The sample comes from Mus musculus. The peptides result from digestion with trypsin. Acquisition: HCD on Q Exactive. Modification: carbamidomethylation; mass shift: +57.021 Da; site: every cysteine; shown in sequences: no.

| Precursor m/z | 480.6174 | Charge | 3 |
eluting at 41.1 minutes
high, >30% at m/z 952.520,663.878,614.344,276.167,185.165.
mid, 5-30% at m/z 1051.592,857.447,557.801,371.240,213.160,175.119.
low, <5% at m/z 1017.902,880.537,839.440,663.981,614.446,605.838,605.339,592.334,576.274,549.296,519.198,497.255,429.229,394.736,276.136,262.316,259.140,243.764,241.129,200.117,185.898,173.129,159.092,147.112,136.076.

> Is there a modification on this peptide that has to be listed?
Modifications to report: none.

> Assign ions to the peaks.
175.12: y1; 276.17: y2; 576.27: y5; 857.45: y8; 429.23: y8^2; 557.80: y10^2; 614.34: y11^2; 663.88: y12^2; 213.16: b2; 259.14: y2-NH3; 839.44: y8-H2O; 605.34: y11-H2O^2; 185.17: a2; 371.24: LTR internal; 605.84: y11-H2O^2 iso1

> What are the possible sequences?
IVLTRPAIQGDTR (confidence 0.99)

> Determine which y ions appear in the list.
y1, y2, y5, y8, y10, y11 and y12.

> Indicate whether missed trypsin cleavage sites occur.
Missed cleavages: none.

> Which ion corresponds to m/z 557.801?
The peak at m/z 557.801 is assigned to y10^2, which represents the last 10 residues (TRPAIQGDTR), charge 2+.